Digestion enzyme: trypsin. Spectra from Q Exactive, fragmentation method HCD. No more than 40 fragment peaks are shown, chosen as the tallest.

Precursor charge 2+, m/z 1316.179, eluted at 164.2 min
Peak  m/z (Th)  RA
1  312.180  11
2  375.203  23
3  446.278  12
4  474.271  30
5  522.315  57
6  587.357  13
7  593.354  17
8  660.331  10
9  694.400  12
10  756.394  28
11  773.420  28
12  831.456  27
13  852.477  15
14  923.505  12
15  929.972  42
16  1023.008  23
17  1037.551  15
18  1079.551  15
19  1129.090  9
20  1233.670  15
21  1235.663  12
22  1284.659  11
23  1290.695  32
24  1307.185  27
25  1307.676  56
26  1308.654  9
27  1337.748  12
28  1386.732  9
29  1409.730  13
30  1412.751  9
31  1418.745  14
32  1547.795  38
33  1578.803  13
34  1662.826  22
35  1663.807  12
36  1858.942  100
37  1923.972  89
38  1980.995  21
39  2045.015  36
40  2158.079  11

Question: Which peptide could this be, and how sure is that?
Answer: IFNVLGEPVDEQGPVNASATAPIHR
Conf.: very strong

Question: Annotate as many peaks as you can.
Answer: 312.18 = y2 | 522.32 = y4 | 593.35 = y5 | 694.40 = y6 | 852.48 = y8 | 923.51 = y9 | 1037.55 = y10 | 1233.67 = y12 | 1290.70 = y13 | 1418.75 = y14 | 1547.80 = y15 | 1662.83 = y16 | 1858.94 = y18 | 929.97 = y18(2+) | 2045.02 = y20 | 1023.01 = y20(2+) | 2158.08 = y21 | 1079.55 = y21(2+) | 1129.09 = y22(2+) | 375.20 = b3 | 474.27 = b4 | 587.36 = b5 | 773.42 = b7 | 756.39 = b7-NH3 | 446.28 = a4 | 1307.19 = precursor-H2O(2+) | 1307.68 = precursor-NH3(2+)

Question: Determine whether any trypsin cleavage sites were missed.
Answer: Zero.

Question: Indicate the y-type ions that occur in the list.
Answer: y2, y4, y5, y6, y8, y9, y10, y12, y13, y14, y15, y16, y18, y20, y21 and y22.

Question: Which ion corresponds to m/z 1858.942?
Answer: The ion y18 accounts for m/z 1858.942: the last 18 residues (PVDEQGPVNASATAPIHR), charge 1+.

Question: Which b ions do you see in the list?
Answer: b3, b4, b5 and b7.